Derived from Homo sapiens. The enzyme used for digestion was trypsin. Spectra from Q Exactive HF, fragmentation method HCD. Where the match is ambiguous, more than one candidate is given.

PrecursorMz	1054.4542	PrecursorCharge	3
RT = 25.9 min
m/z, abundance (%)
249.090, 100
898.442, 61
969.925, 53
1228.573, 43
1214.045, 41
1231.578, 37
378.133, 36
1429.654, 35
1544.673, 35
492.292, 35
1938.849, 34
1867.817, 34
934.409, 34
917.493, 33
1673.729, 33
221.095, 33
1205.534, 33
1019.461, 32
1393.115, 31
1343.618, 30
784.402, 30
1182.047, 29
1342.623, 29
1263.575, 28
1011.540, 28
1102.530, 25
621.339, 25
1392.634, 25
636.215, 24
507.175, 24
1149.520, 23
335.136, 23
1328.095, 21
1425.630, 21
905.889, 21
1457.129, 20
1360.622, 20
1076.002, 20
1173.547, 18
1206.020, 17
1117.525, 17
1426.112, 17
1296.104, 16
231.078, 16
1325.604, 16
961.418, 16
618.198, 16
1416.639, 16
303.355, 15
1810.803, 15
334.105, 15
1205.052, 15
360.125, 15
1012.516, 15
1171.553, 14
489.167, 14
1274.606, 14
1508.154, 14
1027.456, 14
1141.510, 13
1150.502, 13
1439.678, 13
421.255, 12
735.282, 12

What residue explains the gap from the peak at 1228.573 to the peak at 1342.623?
The step is 114.050; asparagine (N) has residue mass 114.043 and matches it.

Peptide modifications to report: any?
Yes. On the peptide: oxidation on M1, oxidation on M8 and carbamidomethylation on C19.

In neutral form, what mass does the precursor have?
3160.341 Da, found by subtracting 1.00728 from the m/z and multiplying the difference by 3.

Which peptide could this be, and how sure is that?
M[+15.9949]TEEEVEM[+15.9949]LVAGHEDSNGC[+57.0215]INYEAFVR 99%

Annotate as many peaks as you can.
a2 (221.095) | b2-H2O (231.078) | b2 (249.090) | b3-H2O (360.125) | b3 (378.133) | y3 (421.255) | b4-H2O (489.167) | y4 (492.292) | b4 (507.175) | b5-H2O (618.198) | y5 (621.339) | b5 (636.215) | b6 (735.282) | y6 (784.402) | y7 (898.442) | y15²⁺ (905.889) | y16²⁺ (934.409) | y17-NH3²⁺ (961.418) | y17²⁺ (969.925) | y8 (1011.540) | y18²⁺ (1019.461) | y19²⁺ (1076.002) | y20-CH4SO²⁺ (1117.525) | y20²⁺ (1149.520) | y9 (1171.553) | y21-CH4SO²⁺ (1182.047) | y21-H2O²⁺ (1205.052) | y21-NH3²⁺ (1205.534) | y21²⁺ (1214.045) | y10 (1228.573) | y22-CH4SO²⁺ (1231.578) | y22²⁺ (1263.575) | y23-CH4SO²⁺ (1296.104) | y11-NH3 (1325.604) | y23²⁺ (1328.095) | y11 (1342.623) | y11 iso1 (1343.618) | y24-CH4SO²⁺ (1360.622) | y24²⁺ (1392.634) | y12 (1429.654) | y25²⁺ (1457.129) | y13 (1544.673) | y14 (1673.729) | y15 (1810.803) | y16 (1867.817) | y17 (1938.849)

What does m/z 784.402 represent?
Assignment for m/z 784.402: y6, i.e. the last 6 residues (YEAFVR), charge 1+.

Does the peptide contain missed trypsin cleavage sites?
The peptide contains none.